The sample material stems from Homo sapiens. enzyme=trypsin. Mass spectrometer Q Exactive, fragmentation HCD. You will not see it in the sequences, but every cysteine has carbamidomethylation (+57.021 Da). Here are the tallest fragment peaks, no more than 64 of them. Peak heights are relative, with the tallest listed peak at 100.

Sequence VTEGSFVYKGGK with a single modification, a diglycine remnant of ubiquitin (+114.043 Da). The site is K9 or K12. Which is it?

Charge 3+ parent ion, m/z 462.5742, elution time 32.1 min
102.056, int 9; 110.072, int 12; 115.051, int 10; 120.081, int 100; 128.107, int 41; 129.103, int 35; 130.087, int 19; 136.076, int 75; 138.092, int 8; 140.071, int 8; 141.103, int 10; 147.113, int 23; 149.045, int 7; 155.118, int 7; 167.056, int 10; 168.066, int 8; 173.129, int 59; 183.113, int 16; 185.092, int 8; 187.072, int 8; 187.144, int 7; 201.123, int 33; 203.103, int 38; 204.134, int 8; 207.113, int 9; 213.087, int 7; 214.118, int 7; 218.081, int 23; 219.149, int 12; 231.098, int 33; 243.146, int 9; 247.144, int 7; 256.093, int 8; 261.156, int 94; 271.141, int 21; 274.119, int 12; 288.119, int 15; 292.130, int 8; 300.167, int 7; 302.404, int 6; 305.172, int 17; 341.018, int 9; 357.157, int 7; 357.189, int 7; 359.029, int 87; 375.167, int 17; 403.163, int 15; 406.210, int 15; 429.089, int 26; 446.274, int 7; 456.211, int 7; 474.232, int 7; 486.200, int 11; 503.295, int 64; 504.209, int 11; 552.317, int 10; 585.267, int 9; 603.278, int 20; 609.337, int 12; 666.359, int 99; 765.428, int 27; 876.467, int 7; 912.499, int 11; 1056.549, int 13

Compatible with y1 at 147.113 and y2 at 204.134: K9. Not compatible: K12. site: K9 | peptide: VTEGSFVYK[GG]GGK.

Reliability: 0.99
Interpreted peaks:
m/z 147.113: y1
m/z 204.134: y2
m/z 261.156: y3
m/z 503.295: y4
m/z 666.359: y5
m/z 765.428: y6
m/z 912.499: y7
m/z 1056.549: y9
m/z 201.123: b2
m/z 129.103: y1-18
m/z 130.087: y1-17
m/z 243.146: y3-18
m/z 183.113: b2-18
m/z 456.211: b5-18
m/z 603.278: b6-18
m/z 173.129: a2
m/z 115.051: int(GG)
m/z 187.072: int(EG)
m/z 203.103: int(TE-28)
m/z 213.087: int(TE-18)
m/z 219.149: int(FV-28)
m/z 231.098: int(TE)
m/z 247.144: int(FV)
m/z 274.119: int(GSF-18)
m/z 288.119: int(TEG)
m/z 292.130: int(GSF)
m/z 300.167: int(K[GG]G)
m/z 357.189: int(K[GG]GG)
m/z 406.210: int(YK[GG])
m/z 102.056: imm E
m/z 120.081: imm F
m/z 136.076: imm Y